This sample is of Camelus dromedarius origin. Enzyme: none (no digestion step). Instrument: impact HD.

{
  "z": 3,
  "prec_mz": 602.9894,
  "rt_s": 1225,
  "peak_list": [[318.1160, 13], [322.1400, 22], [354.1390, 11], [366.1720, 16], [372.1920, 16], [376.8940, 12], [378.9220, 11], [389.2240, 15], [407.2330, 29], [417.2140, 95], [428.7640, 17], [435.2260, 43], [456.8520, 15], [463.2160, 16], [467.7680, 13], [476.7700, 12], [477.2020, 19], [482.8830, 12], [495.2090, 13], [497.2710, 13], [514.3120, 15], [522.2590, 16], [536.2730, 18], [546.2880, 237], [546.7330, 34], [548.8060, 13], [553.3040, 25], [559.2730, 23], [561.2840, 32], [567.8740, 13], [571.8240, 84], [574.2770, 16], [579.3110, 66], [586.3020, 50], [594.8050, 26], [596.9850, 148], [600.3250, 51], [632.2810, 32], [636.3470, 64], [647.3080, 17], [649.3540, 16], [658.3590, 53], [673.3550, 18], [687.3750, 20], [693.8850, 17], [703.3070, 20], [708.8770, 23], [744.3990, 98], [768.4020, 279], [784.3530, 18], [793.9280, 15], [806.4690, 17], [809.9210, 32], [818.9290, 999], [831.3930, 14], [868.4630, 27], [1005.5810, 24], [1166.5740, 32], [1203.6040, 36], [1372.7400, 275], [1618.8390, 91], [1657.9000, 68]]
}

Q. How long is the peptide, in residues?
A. Its length is 16 residues.

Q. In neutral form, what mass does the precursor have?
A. 1805.946 Da, obtained as 3 × (m/z − 1.00728).

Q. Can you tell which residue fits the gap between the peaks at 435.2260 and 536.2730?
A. Peak-to-peak difference 101.0470; matches threonine (T), residue mass 101.0477.

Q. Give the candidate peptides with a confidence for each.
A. AVTYTEHAKRKTVTAM
Certainty: 0.99

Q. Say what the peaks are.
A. 322.1400 y3+ | 522.2590 y5+ | 806.4690 y7+ | 1005.5810 y9+ | 571.8240 y10++ | 636.3470 y11++ | 1372.7400 y12+ | 768.4020 y13++ | 818.9290 y14++ | 546.2880 y14+++ | 868.4630 y15++ | 435.2260 b4+ | 536.2730 b5+ | 579.3110 b10++ | 693.8850 b12++ | 793.9280 b14++ | 1657.9000 b15+ | 1618.8390 y14-H2O+ | 809.9210 y14-H2O++ | 417.2140 b4-H2O+ | 647.3080 b6-H2O+ | 784.3530 b7-H2O+ | 596.9850 prec-H2O+++ | 495.2090 int(TYTE)